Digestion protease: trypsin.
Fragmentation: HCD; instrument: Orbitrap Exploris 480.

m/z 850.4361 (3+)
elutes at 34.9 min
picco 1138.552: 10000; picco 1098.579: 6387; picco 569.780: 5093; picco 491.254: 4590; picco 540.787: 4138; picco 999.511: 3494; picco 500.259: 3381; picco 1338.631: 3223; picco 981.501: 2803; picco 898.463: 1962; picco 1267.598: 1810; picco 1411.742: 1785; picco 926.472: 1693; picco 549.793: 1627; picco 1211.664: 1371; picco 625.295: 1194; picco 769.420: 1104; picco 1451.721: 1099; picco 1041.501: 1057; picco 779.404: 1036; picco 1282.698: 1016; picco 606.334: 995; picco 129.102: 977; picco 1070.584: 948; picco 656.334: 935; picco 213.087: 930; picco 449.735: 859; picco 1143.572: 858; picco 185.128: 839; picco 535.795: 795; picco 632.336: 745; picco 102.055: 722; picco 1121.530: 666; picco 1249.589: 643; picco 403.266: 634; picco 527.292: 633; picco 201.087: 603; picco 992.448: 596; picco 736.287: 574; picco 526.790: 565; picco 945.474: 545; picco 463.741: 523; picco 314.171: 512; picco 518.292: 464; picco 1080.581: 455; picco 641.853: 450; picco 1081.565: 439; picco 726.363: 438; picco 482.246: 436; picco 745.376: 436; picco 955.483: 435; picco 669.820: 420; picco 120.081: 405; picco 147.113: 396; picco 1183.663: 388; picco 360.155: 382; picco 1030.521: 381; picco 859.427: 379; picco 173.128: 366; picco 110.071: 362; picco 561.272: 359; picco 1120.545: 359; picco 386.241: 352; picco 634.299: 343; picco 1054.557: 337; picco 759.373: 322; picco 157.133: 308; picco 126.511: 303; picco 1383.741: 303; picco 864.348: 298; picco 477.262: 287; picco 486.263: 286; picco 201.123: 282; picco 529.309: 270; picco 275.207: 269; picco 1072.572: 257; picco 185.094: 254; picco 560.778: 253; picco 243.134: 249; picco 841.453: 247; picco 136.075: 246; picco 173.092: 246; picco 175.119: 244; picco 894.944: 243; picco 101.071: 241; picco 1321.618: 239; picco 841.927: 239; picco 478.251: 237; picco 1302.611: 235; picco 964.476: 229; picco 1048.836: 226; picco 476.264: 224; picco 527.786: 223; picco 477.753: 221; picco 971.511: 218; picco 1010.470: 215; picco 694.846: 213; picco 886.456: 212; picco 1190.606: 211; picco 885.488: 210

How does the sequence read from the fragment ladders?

Precursor at m/z 850.4361 and 3+, hence neutral mass 2548.286 Da.

y ladder as read from the C-terminus, with water plus a proton (19.018) as the base:
y1 147.113: +128.095 = K
y2 275.207: +128.094 = K
y3 403.266: +128.059 = Q
y4 518.292: +115.026 = D
y5 632.336: +114.044 = N
y6 779.404: +147.068 = F
y7 926.472: +147.068 = F
y8 1041.501: +115.029 = D
y9 1138.552: +97.051 = P
y10 1267.598: +129.046 = E
y11 1338.631: +71.033 = A
y12 1451.721: +113.090 = L/I
From the final y ion to the whole peptide (MH+): 1097.57 = a stretch that the mass alone does not identify

The b-ion series, read from the N-terminus, with a start of 1.007 (one proton):
b 527.292: +526.285 = a stretch that the mass alone does not identify
b 656.334: +129.042 = E
b 769.420: +113.086 = L/I
b 898.463: +129.043 = E
b 999.511: +101.048 = T
b 1098.579: +99.068 = V
b 1211.664: +113.085 = L/I
b 1282.698: +71.034 = A
b 1411.742: +129.044 = E

These singly charged ions give only part of the sequence: <gap 526.285>ELETVLAEPDFFNDQKK. I and L are not distinguished.

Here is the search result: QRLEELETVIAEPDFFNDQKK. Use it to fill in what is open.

Gap 526.285 -> QRLE (526.286)
The whole peptide comes to 2548.281 Da, against 2548.286 measured.

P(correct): 99%
Assigned peaks:
ion	m/z
a1	101.071
imm(E)	102.055
imm(F)	120.081
y1-18	129.102
y1	147.113
int. IA-28	157.133
int. AE-28	173.092
int. TV-28	173.128
int. PD-28	185.094
int. IA	185.128
int. AE	201.087
int. TV	201.123
int. PD	213.087
int. LE	243.134
y2	275.207
int. IAE	314.171
int. PDF	360.155
y3-17	386.241
y3	403.266
b7(2+)	449.735
y7(2+)	463.741
b8-18(2+)	491.254
b8(2+)	500.259
y4	518.292
b4	527.292
b9-18(2+)	540.787
b9(2+)	549.793
y9-18(2+)	560.778
y9-17(2+)	561.272
y9(2+)	569.780
b10(2+)	606.334
y10-18(2+)	625.295
y5	632.336
y10(2+)	634.299
b11(2+)	641.853
b5	656.334
y11(2+)	669.820
y12(2+)	726.363
b6	769.420
y6	779.404
b7	898.463
y7	926.472
a8	971.511
b8-18	981.501
b8	999.511
y8	1041.501
a9	1070.584
b9	1098.579
y9-18	1120.545
y9-17	1121.530
y9	1138.552
a10	1183.663
b10	1211.664
y10-18	1249.589
y10	1267.598
b11	1282.698
y11	1338.631
a12	1383.741
b12	1411.742
y12	1451.721